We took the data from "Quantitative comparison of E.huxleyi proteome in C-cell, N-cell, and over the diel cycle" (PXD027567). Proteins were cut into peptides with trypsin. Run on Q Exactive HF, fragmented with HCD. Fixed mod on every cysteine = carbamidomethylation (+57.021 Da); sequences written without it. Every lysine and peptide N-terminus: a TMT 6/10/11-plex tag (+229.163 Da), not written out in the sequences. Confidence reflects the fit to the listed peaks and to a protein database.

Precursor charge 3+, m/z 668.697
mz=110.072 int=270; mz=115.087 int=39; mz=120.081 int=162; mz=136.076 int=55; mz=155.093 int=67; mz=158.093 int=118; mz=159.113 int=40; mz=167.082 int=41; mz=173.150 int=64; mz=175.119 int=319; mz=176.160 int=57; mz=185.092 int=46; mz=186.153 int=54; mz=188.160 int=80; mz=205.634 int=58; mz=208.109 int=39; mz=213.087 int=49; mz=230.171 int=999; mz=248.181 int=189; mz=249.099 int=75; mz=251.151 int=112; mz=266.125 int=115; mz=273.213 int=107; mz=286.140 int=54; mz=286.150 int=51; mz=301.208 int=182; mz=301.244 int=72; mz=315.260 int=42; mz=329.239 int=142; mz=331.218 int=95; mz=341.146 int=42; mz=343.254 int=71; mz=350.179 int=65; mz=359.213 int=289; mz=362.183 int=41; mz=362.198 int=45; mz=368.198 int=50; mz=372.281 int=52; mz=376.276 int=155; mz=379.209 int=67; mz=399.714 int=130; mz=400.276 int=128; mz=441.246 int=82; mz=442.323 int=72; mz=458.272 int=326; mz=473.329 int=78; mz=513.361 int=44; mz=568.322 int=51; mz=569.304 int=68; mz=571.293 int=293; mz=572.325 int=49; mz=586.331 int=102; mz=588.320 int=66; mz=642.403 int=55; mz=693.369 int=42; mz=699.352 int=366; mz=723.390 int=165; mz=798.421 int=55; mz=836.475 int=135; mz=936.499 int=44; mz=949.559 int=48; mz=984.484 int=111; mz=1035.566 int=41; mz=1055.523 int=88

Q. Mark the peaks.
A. 110.07: H immonium, 158.09: y1-NH3, 167.08: int(PS-H2O), 175.12: y1, 185.09: int(PS), 213.09: int(PD), 230.17: intact tag, 251.15: int(IH), 266.13: int(HQ), 286.14: int(VAD), 331.22: a1, 341.15: int(PDQ), 359.21: b1, 362.20: y6²⁺, 379.21: int(IHQ), 441.25: y4-NH3, 458.27: y4, 569.30: y5-NH3, 571.29: b3, 586.33: y5, 699.35: b4, 723.39: y6, 798.42: b5, 836.48: y7, 949.56: y8, 984.48: b7, 1055.52: b8

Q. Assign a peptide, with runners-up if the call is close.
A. EPDQVADAIIHQPSVR (confidence 0.99)

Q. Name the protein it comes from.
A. Acyl-CoA dehydrogenase (EHUX00137_LOCUS25978, A0A7S3SSN3), residues 394 to 409; it is shared, with other genes numbering 1.

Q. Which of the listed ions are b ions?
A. b1, b3, b4, b5, b7 and b8.

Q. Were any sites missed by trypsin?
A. Zero missed sites.

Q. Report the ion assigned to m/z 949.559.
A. m/z 949.559 is labelled y8, which refers to the last 8 residues (IIHQPSVR), charge 1+.